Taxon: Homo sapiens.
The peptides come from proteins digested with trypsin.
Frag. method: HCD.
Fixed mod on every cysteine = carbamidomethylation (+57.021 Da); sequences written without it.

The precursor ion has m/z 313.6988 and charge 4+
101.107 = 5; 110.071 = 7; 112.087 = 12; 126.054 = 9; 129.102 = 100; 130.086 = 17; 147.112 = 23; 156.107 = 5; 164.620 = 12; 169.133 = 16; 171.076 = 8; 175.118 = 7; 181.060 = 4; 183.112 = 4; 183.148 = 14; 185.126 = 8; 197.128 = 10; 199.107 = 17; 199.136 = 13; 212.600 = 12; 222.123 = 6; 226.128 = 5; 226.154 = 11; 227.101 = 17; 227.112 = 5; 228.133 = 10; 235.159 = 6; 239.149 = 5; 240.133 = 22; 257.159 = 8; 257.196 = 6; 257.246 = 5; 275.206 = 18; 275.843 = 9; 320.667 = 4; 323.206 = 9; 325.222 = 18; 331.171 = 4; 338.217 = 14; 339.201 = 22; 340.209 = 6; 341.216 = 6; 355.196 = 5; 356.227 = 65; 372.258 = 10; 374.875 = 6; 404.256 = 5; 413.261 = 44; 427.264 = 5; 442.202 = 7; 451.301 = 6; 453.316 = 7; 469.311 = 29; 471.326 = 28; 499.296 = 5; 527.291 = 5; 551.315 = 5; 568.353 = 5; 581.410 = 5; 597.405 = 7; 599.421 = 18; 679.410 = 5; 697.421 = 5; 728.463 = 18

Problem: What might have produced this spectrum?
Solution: KQVAPEKPVKK - high, 99%

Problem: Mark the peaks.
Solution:
ion	m/z
a1	101.107
y1-H2O	129.102
y1-NH3	130.086
y1	147.112
b2-H2O	239.149
b2-NH3	240.133
b2	257.159
y2-H2O	257.196
y2	275.206
y7+++	275.843
internal KPV	325.222
b3-H2O	338.217
b3-NH3	339.201
internal PEK	355.196
b3	356.227
y7-H2O++	404.256
y7++	413.261
b4	427.264
y4-H2O	453.316
y4	471.326
internal PEKPV	551.315
y5	599.421
internal PEKPVK	679.410
y6	728.463

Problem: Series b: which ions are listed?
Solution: b2, b3 and b4.

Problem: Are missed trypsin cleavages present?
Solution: Number missed: 2, directly after K1 and K10.

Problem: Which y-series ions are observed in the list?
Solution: y1, y2, y4, y5, y6 and y7.